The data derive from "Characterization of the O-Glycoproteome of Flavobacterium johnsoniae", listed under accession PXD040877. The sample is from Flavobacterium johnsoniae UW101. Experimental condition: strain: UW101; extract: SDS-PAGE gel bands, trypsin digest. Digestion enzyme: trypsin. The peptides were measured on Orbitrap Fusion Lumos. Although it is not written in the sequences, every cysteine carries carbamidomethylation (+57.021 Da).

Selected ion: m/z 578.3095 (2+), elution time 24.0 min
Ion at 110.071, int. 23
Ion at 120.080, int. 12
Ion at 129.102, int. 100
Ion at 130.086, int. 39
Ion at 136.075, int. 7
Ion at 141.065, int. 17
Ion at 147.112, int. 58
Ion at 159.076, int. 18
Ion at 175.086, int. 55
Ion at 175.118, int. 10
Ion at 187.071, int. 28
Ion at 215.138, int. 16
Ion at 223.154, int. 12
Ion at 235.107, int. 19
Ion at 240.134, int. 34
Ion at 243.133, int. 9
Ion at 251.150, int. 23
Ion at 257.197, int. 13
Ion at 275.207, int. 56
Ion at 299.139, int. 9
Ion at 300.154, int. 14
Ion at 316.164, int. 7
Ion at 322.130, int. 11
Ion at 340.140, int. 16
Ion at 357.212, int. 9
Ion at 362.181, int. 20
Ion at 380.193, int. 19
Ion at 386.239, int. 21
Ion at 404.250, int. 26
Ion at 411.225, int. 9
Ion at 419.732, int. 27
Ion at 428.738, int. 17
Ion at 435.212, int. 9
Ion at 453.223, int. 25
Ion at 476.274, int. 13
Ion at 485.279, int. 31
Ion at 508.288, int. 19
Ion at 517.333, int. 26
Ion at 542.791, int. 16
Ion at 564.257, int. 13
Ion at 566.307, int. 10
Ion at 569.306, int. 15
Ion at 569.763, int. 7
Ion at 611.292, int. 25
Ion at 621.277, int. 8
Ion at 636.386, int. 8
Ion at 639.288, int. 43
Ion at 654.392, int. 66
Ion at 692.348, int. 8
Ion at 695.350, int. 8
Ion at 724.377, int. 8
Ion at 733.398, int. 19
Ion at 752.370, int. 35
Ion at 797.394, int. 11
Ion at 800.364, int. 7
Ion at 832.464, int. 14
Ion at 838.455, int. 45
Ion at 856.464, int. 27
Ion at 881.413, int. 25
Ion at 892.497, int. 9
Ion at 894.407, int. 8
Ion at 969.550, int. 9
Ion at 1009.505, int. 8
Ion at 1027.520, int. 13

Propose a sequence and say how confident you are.
ADLW(+15.99)HIEKK
Posterior probability: 90%
Lower-ranked matches: nothing close

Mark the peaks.
imm H = 110.071 | y1-H2O = 129.102 | y1-NH3 = 130.086 | y1 = 147.112 | a2 = 159.076 | b2 = 187.071 | int(IE-CO) = 215.138 | int(HI-CO) = 223.154 | int(IE) = 243.133 | int(HI) = 251.150 | y2-H2O = 257.197 | y2 = 275.207 | b3 = 300.154 | int(LW(+15.99)) = 316.164 | int(W(+15.99)H) = 340.140 | int(HIE-H2O) = 362.181 | int(HIE) = 380.193 | y3-H2O = 386.239 | y3 = 404.250 | y6-H2O++ = 419.732 | y6++ = 428.738 | int(LW(+15.99)H) = 453.223 | y7-H2O++ = 476.274 | y7++ = 485.279 | int(HIEK) = 508.288 | y4 = 517.333 | y8++ = 542.791 | int(LW(+15.99)HI) = 566.307 | parent-H2O++ = 569.306 | a5 = 611.292 | b5-H2O = 621.277 | y5-H2O = 636.386 | b5 = 639.288 | y5 = 654.392 | a6 = 724.377 | b6 = 752.370 | y6-H2O = 838.455 | y6 = 856.464 | b7 = 881.413 | y7 = 969.550 | b8 = 1009.505

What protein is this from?
TonB-dependent receptor (Fjoh_1260, A5FKG9), residues 454 to 462.

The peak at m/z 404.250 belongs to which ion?
The peak at m/z 404.250 belongs to y3, i.e. the last 3 residues (EKK), charge 1+.